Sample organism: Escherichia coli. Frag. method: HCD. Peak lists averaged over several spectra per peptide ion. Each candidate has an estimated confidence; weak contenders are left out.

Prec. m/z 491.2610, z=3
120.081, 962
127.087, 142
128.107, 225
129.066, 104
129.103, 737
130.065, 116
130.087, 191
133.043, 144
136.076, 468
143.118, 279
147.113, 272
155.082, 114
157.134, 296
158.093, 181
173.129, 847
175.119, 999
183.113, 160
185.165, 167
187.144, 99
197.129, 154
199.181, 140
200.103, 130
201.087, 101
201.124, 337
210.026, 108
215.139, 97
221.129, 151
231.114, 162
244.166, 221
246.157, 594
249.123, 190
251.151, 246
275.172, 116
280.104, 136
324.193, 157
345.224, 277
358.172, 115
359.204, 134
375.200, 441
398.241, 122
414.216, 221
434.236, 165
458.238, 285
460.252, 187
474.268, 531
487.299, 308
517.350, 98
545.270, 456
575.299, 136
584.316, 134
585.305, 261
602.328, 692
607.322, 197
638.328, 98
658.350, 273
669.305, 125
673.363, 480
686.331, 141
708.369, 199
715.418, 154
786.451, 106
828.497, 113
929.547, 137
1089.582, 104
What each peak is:
y1+ +R 175.12
y3+ +AE 375.20
y4+ +V 474.27
y5+ +Q 602.33
y6+ +A 673.36
y7+ +L 786.45
b4+ 398.24
b6+ +C[Carbamidomethyl]Q 686.33
y1-NH3+ 158.09
y3-NH3+ 358.17
y5-H2O+ 584.32
y5-NH3+ 585.31
b6-NH3+ 669.31
a2+ 143.12
imm(C(cam)) 133.04
Assignment: IGLNC[Carbamidomethyl]QLAQVAER
Confidence in the match: confident, 99%
Modified residues: carbamidomethylation on C5 | Elemental formula: C61H106N20O20S | Calculated mass: 1470.7613 Da | Bonds covered: 7 of 12 | Residues whose order the peaks leave open: I1-N4, C5-Q6, A11-E12